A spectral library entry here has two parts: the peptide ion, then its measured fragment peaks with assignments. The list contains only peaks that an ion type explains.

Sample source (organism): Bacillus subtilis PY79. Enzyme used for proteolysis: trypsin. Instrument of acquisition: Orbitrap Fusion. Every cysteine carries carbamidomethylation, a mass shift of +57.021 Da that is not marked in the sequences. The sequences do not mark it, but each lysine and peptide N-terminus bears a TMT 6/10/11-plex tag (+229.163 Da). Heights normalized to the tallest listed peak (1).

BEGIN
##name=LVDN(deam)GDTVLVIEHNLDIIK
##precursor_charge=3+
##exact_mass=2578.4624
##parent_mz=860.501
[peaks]
    1323.784=0.05 = y9
    1256.695=0.16 = b10
    1210.696=0.05 = y8
    1157.628=0.45 = b9
    1081.659=0.12 = y7
    1044.543=0.54 = b8
    1026.532=0.33 = b8-H2O
    1016.547=0.06 = a8
    945.475=0.37 = b7
    944.599=0.14 = y6
    927.465=0.25 = b7-H2O
    844.427=0.33 = b6
    830.560=0.14 = y5
    816.433=0.34 = a6
    729.400=0.06 = b5
    717.473=0.17 = y4
    672.379=0.21 = b4
    602.446=0.28 = y3
    557.352=0.18 = b3
    489.361=0.66 = y2
    480.221=0.07 = internal-HNLD
    442.324=0.09 = b2
    376.277=0.87 = y1
    343.255=0.13 = b1
    315.260=0.07 = a1
    274.104=0.05 = internal-GDT
    230.171=1.00 = cleaved tag
    110.072=0.24 = imm. H
END
Confidence: firm, 99%